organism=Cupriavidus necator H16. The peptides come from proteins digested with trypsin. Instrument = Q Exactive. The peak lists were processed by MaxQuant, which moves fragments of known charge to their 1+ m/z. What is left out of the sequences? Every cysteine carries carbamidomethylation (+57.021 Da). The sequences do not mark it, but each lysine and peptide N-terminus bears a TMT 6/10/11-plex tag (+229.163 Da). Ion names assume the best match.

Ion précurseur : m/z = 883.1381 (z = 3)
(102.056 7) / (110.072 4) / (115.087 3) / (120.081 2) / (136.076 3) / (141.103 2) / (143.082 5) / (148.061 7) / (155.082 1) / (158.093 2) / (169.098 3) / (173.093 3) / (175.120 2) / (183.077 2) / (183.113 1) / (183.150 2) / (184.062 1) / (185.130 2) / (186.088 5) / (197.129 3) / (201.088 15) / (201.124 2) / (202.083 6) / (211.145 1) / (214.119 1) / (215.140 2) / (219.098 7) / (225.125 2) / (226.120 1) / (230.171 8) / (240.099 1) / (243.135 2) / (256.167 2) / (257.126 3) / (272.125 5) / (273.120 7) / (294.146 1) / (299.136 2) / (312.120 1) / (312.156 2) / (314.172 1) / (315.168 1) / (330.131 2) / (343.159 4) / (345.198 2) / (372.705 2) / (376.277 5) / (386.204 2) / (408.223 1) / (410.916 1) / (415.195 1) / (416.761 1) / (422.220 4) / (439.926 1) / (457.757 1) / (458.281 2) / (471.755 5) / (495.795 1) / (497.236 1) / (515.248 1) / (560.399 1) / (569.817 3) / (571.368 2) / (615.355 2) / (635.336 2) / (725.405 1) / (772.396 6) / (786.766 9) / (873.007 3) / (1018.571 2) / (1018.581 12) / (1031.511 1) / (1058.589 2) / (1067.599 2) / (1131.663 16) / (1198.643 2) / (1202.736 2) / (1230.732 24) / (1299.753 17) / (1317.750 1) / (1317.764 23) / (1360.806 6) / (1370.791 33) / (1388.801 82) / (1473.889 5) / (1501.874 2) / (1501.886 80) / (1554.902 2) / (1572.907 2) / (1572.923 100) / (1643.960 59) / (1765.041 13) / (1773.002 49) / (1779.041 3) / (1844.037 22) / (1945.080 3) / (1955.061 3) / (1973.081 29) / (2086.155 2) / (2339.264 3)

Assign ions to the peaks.
m/z 148.061: y1
m/z 219.098: y2
m/z 416.761: b3(2+)
m/z 1018.571: b5
m/z 1131.663: b6
m/z 1230.732: b7
m/z 1317.764: b8
m/z 1388.801: b9
m/z 1501.886: b10
m/z 1572.923: b11
m/z 1643.960: b12
m/z 1773.002: b13
m/z 1844.037: b14
m/z 1973.081: b15
m/z 2086.155: b16
m/z 201.088: y2-H2O
m/z 272.125: y3-H2O
m/z 343.159: y4-H2O
m/z 1299.753: b8-H2O
m/z 1370.791: b9-H2O
m/z 1554.902: b11-H2O
m/z 1955.061: b15-H2O
m/z 1202.736: a7
m/z 1360.806: a9
m/z 1473.889: a10
m/z 1945.080: a15
m/z 115.087: int AA-CO
m/z 143.082: int AA
m/z 158.093: int NA-CO
m/z 183.113: int LS-H2O
m/z 185.130: int AI
m/z 186.088: int NA
m/z 201.124: int LS
m/z 202.083: int SN
m/z 214.119: int AAA
m/z 215.140: int EL-CO
m/z 225.125: int EL-H2O
m/z 243.135: int EL
m/z 256.167: int AIA
m/z 257.126: int NAA
m/z 273.120: int SNA
m/z 312.120: int EAE-H2O
m/z 314.172: int AEL
m/z 315.168: int LSN
m/z 330.131: int EAE
m/z 386.204: int LSNA
m/z 102.056: immonium E
m/z 230.171: cleaved tag

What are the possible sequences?
#1 MNKGELVSAIAAEAELSNAAAE: 99%

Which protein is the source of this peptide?
DNA-binding protein HU family (hupB3, Q0K1U9), residues 1 to 22.

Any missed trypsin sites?
1, on the C-terminal side of K3.